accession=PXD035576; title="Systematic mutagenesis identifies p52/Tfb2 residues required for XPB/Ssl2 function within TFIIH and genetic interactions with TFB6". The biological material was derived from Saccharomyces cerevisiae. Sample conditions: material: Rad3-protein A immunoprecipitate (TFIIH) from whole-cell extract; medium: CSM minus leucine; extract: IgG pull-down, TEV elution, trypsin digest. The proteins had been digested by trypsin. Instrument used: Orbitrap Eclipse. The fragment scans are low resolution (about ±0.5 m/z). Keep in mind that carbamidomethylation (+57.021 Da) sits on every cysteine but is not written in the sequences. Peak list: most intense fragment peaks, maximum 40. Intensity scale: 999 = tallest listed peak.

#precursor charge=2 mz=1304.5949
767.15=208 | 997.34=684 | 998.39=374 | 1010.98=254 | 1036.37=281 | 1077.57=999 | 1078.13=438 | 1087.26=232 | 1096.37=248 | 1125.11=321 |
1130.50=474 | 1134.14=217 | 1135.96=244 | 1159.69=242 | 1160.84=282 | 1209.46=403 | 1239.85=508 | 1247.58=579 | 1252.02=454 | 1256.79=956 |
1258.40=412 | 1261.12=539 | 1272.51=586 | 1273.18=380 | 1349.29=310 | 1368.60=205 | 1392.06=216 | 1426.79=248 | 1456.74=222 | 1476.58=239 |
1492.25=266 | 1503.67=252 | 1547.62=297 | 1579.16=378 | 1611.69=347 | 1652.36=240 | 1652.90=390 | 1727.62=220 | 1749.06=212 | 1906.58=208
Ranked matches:
- DSEAWLSGFLNEYVTENYDISR, 0.90
Mods: none; Chemical formula: C116H166N28O41; Theoretical neutral mass: 2607.1765 Da; Mass error: -0.5 ppm; Matched intensity: 22%; Bond coverage: 7 of 21; Source protein: U3 small nucleolar RNA-associated protein 10 (UTP10, P42945); Neutral mass: 2607.175 Da
Assigned peaks:
767.15=208 "y6" | 997.34=684 "y8" | 998.39=374 "y8 iso1" | 1010.98=254 "y17²⁺" | 1036.37=281 "?" | 1077.57=999 "?" | 1078.13=438 "?" | 1087.26=232 "?" | 1096.37=248 "y9" | 1125.11=321 "?" |
1130.50=474 "?" | 1134.14=217 "?" | 1135.96=244 "?" | 1159.69=242 "?" | 1160.84=282 "?" | 1209.46=403 "?" | 1239.85=508 "?" | 1247.58=579 "y21²⁺" | 1252.02=454 "?" | 1256.79=956 "?" |
1258.40=412 "?" | 1261.12=539 "?" | 1272.51=586 "?" | 1273.18=380 "?" | 1349.29=310 "b12" | 1368.60=205 "?" | 1392.06=216 "?" | 1426.79=248 "?" | 1456.74=222 "?" | 1476.58=239 "?" |
1492.25=266 "?" | 1503.67=252 "?" | 1547.62=297 "?" | 1579.16=378 "?" | 1611.69=347 "b14" | 1652.36=240 "?" | 1652.90=390 "?" | 1727.62=220 "?" | 1749.06=212 "?" | 1906.58=208 "y16"